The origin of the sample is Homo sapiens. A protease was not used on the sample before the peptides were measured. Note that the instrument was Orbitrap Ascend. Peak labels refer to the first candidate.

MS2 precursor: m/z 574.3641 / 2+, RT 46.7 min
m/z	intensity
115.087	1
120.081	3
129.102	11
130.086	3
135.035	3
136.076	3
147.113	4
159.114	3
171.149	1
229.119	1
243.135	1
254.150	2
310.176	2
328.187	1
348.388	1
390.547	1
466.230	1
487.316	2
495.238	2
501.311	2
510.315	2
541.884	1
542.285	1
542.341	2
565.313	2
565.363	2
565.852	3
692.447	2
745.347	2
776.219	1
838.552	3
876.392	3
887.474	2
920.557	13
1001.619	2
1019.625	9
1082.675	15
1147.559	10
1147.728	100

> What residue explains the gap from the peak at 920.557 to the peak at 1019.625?
It works out to 99.068, which fits valine (V) (residue mass 99.068).

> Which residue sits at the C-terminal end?
Lysine, symbol K.

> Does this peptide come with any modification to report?
Nope.

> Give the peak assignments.
  147.113 y1
  310.176 y2
  692.447 y5
  920.557 y7
  1019.625 y8
  510.315 y8^2
  838.552 b7
  1001.619 b8
  501.311 b8^2
  129.102 y1-H2O
  130.086 y1-NH3
  565.363 parent-H2O^2
  565.852 parent-NH3^2
  1147.728 parent
  328.187 int(VID)
  136.076 Y immonium

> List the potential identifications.
KVIDRILYK (prob. 99%)

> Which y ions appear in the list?
y1, y2, y5, y7 and y8.

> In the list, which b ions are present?
b7 and b8.

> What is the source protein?
Splicing factor 3B subunit 1 (SF3B1, O75533), residues 554 to 562.

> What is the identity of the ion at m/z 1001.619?
The peak at m/z 1001.619 is b8: the first 8 residues (KVIDRILY), charge 1+.